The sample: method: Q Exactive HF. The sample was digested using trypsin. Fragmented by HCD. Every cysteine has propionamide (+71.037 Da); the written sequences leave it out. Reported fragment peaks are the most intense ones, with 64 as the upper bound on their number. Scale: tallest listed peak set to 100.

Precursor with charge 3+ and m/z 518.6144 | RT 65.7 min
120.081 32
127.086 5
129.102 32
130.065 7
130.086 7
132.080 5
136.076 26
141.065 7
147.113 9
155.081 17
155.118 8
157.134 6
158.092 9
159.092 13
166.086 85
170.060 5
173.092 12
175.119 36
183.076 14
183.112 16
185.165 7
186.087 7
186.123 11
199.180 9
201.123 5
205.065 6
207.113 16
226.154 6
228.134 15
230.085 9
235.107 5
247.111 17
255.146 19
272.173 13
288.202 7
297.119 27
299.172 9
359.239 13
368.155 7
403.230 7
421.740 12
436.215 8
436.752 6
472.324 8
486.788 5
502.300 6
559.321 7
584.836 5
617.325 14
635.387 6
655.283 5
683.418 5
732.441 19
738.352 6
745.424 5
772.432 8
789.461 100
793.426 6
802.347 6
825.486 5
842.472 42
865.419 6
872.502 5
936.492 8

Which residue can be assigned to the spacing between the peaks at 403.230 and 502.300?
The distance between the peaks is 99.070, which fits the residue mass of valine (V), 99.068.

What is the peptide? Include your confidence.
EANALNVPKDVIDR
Chance of being right: 99%

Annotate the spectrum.
842.472 y7, 175.119 y1, 297.119 b3-H2O, 617.325 y5, 183.076 b2-H2O, 173.092 a2, 421.740 y7 2+, 158.092 y1-NH3, 299.172 int NAL, 368.155 b4-H2O, 403.230 y3, 502.300 y4, 745.424 y6, 584.836 y10 2+

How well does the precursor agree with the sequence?
Against the calculated m/z of 518.6142, the error is +0.3 ppm.

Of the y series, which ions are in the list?
y1, y3, y4, y5, y6, y7 and y10.

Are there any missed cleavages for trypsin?
Missed sites: 1, after K9.